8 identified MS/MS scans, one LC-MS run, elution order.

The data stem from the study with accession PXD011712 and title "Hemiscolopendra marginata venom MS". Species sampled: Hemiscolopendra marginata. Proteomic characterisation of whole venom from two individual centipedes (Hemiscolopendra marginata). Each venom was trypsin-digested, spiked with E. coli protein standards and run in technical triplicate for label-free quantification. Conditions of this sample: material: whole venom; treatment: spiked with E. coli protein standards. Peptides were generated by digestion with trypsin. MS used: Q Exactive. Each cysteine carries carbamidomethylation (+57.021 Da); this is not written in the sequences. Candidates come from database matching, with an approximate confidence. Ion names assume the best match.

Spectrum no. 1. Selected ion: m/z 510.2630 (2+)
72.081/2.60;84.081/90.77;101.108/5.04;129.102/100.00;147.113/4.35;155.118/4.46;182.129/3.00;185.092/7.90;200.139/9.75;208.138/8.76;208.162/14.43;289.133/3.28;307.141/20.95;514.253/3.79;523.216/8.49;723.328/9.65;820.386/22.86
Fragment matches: 147.113 y1 +K, 307.141 y2 +C, 523.216 y4 +TD, 723.328 y6 +SI, 820.386 y7 +P, 200.139 b2 +KA, 129.102 y1-H2O, 289.133 y2-H2O, 182.129 b2-H2O, 101.108 a1, 514.253 internal PSITD, 84.081 imm(K-NH3)
Call: KAPSITDCK
Estimated confidence: almost certain, 99%
Mods: only the fixed ones; Chemical formula: C42H74N12O15S; Monoisotopic mass: 1018.5117 Da; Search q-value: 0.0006; Order not shown by the fragments: K1-A2, S4-I5, T6-D7

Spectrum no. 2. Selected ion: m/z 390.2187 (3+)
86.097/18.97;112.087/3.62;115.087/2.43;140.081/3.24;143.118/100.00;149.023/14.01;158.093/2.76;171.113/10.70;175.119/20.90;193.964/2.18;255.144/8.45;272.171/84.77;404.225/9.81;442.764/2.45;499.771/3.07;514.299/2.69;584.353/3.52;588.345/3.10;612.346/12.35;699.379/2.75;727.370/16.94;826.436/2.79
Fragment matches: 175.119 y1 +R, 272.171 y2 +P, 514.299 y4 +IE, 499.771 y8++, 171.113 b2 +AV, 158.093 y1-NH3, 255.144 y2-NH3, 143.118 a2, 86.097 imm(L/I), 112.087 imm(R-NH3)
Call: AVDNRVIEPR
Estimated confidence: highly likely, 90%
Mods: none; Chemical formula: C49H85N17O16; Monoisotopic mass: 1167.6360 Da; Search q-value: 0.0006; Order not shown by the fragments: A1-V2, D3-V6, I7-E8

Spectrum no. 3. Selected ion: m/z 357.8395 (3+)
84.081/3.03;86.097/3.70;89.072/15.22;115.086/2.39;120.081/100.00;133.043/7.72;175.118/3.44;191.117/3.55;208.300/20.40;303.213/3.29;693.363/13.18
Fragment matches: 175.118 y1 +R, 303.213 y2 +K, 693.363 y6, 191.117 a2, 84.081 imm(K-NH3), 120.081 imm(F), 133.043 imm(C(cam))
Call: FACGGFEKR
Estimated confidence: highly likely, 90%
Mods: only the fixed ones; Chemical formula: C47H70N14O13S; Monoisotopic mass: 1070.4967 Da; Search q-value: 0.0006; Order not shown by the fragments: F1-C3, G4-E7

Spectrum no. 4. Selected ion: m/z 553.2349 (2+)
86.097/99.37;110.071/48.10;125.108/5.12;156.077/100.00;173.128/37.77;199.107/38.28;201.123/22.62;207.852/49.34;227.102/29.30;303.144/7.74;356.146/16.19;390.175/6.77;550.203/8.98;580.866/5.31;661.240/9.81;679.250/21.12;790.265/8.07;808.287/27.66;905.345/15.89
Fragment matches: 156.077 y1 +H, 303.144 y2 +F, 390.175 y3 +S, 550.203 y4 +C, 679.250 y5 +E, 808.287 y6 +E, 905.345 y7 +P, 201.123 b2 +LS, 661.240 y5-H2O, 173.128 a2, 199.107 internal PE-CO, 227.102 internal PE, 356.146 internal PEE, 86.097 imm(L/I), 110.071 imm(H)
Call: LSPEECSFH
Estimated confidence: almost certain, 99%
Mods: only the fixed ones; Chemical formula: C47H68N12O17S; Monoisotopic mass: 1104.4546 Da; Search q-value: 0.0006; Order not shown by the fragments: L1-S2

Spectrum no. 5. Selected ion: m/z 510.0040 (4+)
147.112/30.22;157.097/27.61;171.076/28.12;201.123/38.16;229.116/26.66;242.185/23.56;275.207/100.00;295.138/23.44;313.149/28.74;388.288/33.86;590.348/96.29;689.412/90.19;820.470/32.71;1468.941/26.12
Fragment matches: 147.112 y1 +K, 275.207 y2 +K, 388.288 y3 +I, 590.348 y5 +SD, 689.412 y6 +V, 820.470 y7 +M, 229.116 b2 +ID, 201.123 a2, 242.185 internal IK, 295.138 internal PSQ-H2O, 313.149 internal PSQ
Call: IDMKDNSPSQTMVSDIKK
Estimated confidence: highly likely, 90%
Mods: none; Chemical formula: C84H145N23O31S2; Monoisotopic mass: 2035.9918 Da; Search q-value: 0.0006; Order not shown by the fragments: I1-D2, M3-T11, S14-D15

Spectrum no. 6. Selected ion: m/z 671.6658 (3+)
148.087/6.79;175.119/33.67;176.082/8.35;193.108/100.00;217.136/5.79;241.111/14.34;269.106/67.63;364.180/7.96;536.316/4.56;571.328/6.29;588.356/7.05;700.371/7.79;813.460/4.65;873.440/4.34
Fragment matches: 175.119 y1 +R, 588.356 y5, 536.316 y9++, 269.106 b2 +HM, 571.328 y5-NH3, 700.371 y6-NH3, 813.460 y7-NH3, 364.180 b3-H2O, 241.111 a2
Call: HMIDSNEDQIIESLGRR
Estimated confidence: highly likely, 90%
Mods: none; Chemical formula: C82H137N27O30S; Monoisotopic mass: 2011.9745 Da; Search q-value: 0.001; Order not shown by the fragments: H1-M2, I3-D8, Q9-E12, S13-R16

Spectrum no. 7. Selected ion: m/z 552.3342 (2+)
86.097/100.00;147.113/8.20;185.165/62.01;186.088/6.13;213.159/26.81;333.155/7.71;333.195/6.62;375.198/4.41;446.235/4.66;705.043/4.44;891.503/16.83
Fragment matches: 147.113 y1 +K, 333.195 y2 +W, 891.503 y7, 213.159 b2 +VL, 185.165 a2, 186.088 internal AN, 333.155 internal ANF, 86.097 imm(L/I)
Call: VLANFILWK
Estimated confidence: highly likely, 90%
Mods: none; Chemical formula: C56H86N12O11; Monoisotopic mass: 1102.6539 Da; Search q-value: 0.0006; Order not shown by the fragments: V1-L2, A3-L7

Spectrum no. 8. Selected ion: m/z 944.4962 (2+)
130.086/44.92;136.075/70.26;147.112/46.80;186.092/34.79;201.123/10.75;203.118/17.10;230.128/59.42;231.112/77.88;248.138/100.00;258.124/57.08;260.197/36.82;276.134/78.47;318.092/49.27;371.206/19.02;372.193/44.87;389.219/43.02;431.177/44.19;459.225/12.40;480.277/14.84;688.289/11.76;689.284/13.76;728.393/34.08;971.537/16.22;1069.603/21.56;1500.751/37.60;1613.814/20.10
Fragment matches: 147.112 y1 +K, 260.197 y2 +L, 480.277 y4 +GY, 728.393 y6 +FT, 1069.603 y9 +VNK, 276.134 b2 +QF, 389.219 b3 +L, 130.086 y1-NH3, 258.124 b2-H2O, 371.206 b3-H2O, 372.193 b3-NH3, 459.225 b4-NH3, 688.289 b6-H2O, 248.138 a2, 201.123 internal LS, 318.092 internal SDD, 431.177 internal LSDD, 136.075 imm(Y)
Call: QFLSDDIVNKFTGYLK
Estimated confidence: highly likely, 90%
Mods: none; Chemical formula: C88H134N20O26; Monoisotopic mass: 1886.9778 Da; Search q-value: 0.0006; Order not shown by the fragments: Q1-F2, S4-I7, V8-K10, F11-T12, G13-Y14